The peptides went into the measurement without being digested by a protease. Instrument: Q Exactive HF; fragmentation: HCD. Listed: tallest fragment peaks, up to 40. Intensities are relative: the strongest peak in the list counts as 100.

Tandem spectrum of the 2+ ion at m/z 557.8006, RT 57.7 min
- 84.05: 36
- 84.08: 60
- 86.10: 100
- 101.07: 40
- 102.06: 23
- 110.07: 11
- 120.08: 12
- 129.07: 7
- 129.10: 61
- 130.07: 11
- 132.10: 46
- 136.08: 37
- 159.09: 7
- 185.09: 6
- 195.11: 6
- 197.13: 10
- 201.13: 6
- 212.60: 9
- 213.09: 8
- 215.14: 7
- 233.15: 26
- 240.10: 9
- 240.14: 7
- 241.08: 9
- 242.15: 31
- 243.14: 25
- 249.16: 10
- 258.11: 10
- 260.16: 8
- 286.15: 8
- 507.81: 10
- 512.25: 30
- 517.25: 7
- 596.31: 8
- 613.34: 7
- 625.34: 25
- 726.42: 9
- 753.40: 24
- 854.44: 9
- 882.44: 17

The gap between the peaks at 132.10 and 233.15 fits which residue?
gap=101.05; residue=threonine (T); residue mass=101.05

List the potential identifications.
REPEIQETL (90%)

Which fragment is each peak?
Imm-E-H2O: 84.05
Imm-L/I: 86.10
Imm-Q: 101.07
Imm-E: 102.06
y_1+: 132.10
y_2-H2O+: 215.14
y_2+: 233.15
b_2+: 286.15
b_4+: 512.25
b_5+: 625.34
b_6+: 753.40
a_7+: 854.44
b_7+: 882.44

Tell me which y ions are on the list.
y1 and y2.

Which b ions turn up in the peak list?
b2, b4, b5, b6 and b7.

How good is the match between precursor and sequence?
The expected m/z is 557.7906, making the error +18.0 ppm.